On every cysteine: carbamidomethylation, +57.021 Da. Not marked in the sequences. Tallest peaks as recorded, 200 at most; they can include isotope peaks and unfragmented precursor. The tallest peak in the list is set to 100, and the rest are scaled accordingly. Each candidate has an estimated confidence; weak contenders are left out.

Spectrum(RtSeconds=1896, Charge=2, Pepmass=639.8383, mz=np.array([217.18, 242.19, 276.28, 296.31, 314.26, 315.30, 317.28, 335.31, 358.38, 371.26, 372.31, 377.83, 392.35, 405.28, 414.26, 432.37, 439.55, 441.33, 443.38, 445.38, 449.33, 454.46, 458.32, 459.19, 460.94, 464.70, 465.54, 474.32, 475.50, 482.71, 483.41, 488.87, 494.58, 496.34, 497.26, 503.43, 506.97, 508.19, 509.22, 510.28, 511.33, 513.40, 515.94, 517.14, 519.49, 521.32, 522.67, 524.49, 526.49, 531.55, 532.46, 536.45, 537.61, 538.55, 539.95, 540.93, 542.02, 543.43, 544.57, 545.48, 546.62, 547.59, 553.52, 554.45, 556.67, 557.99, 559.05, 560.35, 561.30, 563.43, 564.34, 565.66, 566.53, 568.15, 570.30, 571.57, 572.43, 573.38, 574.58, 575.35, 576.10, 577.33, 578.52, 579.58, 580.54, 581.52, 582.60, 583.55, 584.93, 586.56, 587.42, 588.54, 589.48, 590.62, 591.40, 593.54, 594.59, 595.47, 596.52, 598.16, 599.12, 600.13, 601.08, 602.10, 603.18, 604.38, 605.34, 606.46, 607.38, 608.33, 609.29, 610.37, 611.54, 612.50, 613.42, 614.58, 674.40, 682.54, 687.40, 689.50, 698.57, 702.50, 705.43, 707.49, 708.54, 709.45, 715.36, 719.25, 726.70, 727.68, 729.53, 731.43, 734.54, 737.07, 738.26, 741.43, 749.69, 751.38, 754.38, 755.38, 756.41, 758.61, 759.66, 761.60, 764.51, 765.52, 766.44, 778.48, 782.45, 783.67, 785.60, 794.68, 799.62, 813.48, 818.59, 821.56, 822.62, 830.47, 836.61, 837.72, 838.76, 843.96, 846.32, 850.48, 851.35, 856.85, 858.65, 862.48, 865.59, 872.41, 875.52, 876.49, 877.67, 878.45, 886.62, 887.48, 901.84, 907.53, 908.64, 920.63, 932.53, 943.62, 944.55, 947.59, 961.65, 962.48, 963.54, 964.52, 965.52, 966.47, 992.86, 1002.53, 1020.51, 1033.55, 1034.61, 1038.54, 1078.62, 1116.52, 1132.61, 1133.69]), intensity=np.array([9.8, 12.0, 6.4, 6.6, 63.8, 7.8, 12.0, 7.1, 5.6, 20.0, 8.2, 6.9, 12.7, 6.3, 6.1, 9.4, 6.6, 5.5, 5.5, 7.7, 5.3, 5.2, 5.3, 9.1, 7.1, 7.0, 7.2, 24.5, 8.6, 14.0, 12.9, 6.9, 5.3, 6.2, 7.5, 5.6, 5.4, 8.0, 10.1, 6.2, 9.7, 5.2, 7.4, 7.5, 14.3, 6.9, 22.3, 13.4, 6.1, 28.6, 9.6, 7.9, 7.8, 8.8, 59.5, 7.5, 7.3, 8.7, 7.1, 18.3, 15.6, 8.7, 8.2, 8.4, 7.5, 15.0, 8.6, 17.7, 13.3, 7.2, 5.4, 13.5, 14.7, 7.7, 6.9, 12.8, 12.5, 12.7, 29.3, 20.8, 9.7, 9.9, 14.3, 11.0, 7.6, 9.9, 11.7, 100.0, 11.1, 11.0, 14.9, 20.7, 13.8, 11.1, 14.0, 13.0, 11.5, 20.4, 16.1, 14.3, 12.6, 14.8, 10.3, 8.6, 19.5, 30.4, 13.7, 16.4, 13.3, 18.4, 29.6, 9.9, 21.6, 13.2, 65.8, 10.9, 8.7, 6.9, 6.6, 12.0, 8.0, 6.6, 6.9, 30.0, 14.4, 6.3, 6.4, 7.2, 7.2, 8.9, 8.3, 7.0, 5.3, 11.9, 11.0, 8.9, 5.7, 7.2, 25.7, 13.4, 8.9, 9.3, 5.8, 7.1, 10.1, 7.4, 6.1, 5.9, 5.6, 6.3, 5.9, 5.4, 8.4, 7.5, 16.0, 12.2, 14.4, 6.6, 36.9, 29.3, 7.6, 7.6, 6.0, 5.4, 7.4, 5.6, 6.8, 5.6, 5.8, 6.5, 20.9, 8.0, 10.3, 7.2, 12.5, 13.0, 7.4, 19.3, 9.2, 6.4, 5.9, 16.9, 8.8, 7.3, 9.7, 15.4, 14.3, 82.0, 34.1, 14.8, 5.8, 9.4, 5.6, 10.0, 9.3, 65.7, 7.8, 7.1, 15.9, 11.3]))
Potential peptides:
1. ISNQEFKDAVK | 0.99
Modifications: none; Chemical formula: C56H91N15O19; Share of listed intensity explained: 18%; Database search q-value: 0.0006; From protein: GH15296p (Scp1, Q8MSI2); Residues: 77-87; Organism: Drosophila melanogaster; Precursor neutral mass: 1277.662 Da
Interpreted peaks:
317.28 → y3
432.37 → y4
560.35 → y5
707.49 → y6
836.61 → y7
964.52 → y8
1078.62 → y9
539.95 → y9^2+
583.55 → y10^2+
443.38 → b4
962.48 → b8
1033.55 → b9
1132.61 → b10
830.47 → b7-NH3
708.54 → y6 isotope
965.52 → y8 isotope
1133.69 → b10 isotope

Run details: The sample was obtained from Drosophila melanogaster. The study identifies in vivo interaction partners of the toxic C9orf72 arginine-rich dipeptide repeat proteins (polyGR, polyPR) in adult Drosophila neurons. Tagged dipeptide proteins were expressed in adult neurons and purified by tandem affinity purification for LC-MS/MS, with polyGA as negative control and three independent replicates. Experimental condition: material: brain (adult neurons); genotype: elavGS-driven polyPR (90-100 repeats) with GSTAP tag; treatment: bait: polyPR; extract: tandem affinity purification (GSTAP). Digested with trypsin. How were the spectra acquired? On LTQ Orbitrap Velos, using CID. The fragment scans are low resolution (about ±0.5 m/z).